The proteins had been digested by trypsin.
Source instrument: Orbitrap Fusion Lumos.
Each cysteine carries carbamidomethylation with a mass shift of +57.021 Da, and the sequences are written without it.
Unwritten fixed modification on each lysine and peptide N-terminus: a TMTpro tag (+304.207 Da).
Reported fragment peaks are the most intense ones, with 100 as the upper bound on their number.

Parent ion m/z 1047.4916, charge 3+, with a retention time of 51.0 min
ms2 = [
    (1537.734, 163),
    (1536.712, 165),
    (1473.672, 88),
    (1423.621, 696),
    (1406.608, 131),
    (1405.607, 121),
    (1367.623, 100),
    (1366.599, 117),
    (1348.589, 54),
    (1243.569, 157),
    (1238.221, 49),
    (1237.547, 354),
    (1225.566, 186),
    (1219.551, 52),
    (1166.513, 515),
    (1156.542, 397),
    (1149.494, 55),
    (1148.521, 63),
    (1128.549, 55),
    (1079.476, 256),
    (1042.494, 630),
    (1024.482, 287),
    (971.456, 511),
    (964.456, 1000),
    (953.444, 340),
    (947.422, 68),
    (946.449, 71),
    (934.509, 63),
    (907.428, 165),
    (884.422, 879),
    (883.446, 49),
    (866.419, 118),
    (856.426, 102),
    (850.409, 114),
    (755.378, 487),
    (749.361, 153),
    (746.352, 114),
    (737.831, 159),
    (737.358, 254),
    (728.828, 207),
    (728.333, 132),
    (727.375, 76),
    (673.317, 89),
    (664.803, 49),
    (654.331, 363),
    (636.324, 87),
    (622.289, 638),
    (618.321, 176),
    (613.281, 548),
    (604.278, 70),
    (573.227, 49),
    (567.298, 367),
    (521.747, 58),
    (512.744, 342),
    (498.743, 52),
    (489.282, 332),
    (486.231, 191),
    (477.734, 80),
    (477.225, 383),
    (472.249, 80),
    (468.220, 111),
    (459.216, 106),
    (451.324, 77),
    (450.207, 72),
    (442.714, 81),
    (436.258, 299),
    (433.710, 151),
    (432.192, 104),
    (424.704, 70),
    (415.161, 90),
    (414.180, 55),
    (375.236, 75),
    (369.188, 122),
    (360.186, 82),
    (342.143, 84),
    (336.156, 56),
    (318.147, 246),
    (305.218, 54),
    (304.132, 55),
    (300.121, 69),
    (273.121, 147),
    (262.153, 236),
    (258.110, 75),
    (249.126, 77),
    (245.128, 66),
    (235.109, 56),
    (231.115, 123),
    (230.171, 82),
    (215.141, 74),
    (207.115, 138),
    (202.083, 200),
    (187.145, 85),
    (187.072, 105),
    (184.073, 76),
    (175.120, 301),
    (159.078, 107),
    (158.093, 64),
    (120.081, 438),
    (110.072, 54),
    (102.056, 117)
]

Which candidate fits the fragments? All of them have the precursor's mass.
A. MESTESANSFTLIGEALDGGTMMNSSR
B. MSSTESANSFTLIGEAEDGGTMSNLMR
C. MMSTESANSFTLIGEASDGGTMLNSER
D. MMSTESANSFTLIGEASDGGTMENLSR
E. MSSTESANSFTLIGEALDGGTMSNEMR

The answer is D, MMSTESANSFTLIGEASDGGTMENLSR.

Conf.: 0.99
Ion assignments: 964.456 (y(9)); 884.422 (b(5)); 1423.621 (y(14)); 1042.494 (b(7)); 1166.513 (y(11)); 971.456 (b(6)); 755.378 (b(4)); 120.081 (immonium F); 1156.542 (b(8)); 567.298 (b(2)); 654.331 (b(3)); 1237.547 (y(12)); 953.444 (b(6)-H2O); 489.282 (y(4)); 175.120 (y(1)); 436.258 (b(1)); 1024.482 (b(7)-H2O); 1079.476 (y(10)); 318.147 (SFT-H2O internal); 262.153 (y(2)); 202.083 (NS internal); 1225.566 (b(9)-H2O); 618.321 (y(5)); 1536.712 (y(15)); 907.428 (y(8)); 1243.569 (b(9)); 749.361 (y(6)); 273.121 (SAN internal); 207.115 (SF-CO internal); 1406.608 (y(14)-H2O M+1); 231.115 (FT-H2O internal); 1405.607 (y(14)-H2O); 866.419 (b(5)-H2O); 1366.599 (y(13)); 102.056 (immonium E); 850.409 (y(7)); 159.078 (SA internal); 187.072 (GE internal); 856.426 (a(5)); 1473.672 (b(11)-H2O); 636.324 (b(3)-H2O); 187.145 (TL-CO internal); 472.249 (y(4)-NH3); 249.126 (FT internal); 184.073 (NS-H2O internal); 258.110 (GEA internal); 375.236 (y(3)); 215.141 (TL internal); 946.449 (y(9)-H2O); 947.422 (y(9)-NH3); 245.128 (y(2)-NH3); 158.093 (y(1)-NH3); 235.109 (SF internal); 336.156 (SFT internal); 1128.549 (a(8)); 1149.494 (y(11)-NH3); 305.218 (cleaved tag); 1348.589 (y(13)-H2O); 1219.551 (y(12)-H2O)